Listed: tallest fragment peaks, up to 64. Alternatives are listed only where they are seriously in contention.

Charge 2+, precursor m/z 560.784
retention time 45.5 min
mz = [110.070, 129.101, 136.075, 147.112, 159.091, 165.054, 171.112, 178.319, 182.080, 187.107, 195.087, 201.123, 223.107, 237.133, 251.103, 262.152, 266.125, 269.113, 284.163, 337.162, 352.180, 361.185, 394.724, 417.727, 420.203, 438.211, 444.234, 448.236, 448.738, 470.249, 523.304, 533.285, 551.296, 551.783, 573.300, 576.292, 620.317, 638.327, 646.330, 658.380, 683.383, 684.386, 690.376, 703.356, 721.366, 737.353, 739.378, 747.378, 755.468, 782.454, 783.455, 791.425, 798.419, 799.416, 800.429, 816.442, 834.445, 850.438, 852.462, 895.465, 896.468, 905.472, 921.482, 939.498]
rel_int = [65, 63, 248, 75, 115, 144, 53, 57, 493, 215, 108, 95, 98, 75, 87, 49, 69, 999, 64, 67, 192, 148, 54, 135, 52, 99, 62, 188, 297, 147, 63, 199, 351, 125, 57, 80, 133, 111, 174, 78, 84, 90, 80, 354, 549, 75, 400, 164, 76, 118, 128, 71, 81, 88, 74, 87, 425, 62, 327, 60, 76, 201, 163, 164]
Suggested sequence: GHAATISTLSY (prob. 99%)
Modifications: none; Chemical formula: C49H77N13O17; Backbone bonds with an ion: 9 of 10; Peptide ends: one end was not made by the enzyme; Stretches of unproven order: G1-H2
Identified fragments:
ion	m/z
y2	269.113
b8-H2O	721.366
y1	182.080
b9-H2O	834.445
b8	739.378
b6	551.296
b9	852.462
Y immonium	136.075
b6-H2O	533.285
b10	939.498
b10-H2O	921.482
b8-H2O^2	361.185
b10^2	470.249
b9-H2O^2	417.727
b7-H2O	620.317
parent-H2O^2	551.783
b7	638.327
b2	195.087
b5	438.211
int IS	201.123
y2-H2O	251.103
b3	266.125
b4	337.162
H immonium	110.070
b5-H2O	420.203

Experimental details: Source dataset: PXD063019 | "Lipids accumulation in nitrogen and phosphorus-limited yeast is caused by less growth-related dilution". Species listed for the study: Yarrowia lipolytica and Rhodotorula toruloides. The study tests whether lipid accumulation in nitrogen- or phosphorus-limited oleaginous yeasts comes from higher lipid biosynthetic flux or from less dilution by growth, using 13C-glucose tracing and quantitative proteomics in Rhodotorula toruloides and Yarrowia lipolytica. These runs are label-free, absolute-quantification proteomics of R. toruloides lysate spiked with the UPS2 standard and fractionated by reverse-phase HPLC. Experimental condition: strain: IFO0880; material: cells; method: label-free data-dependent acquisition, Orbitrap Fusion Lumos. The enzyme used for digestion was trypsin. Ions fragmented via HCD.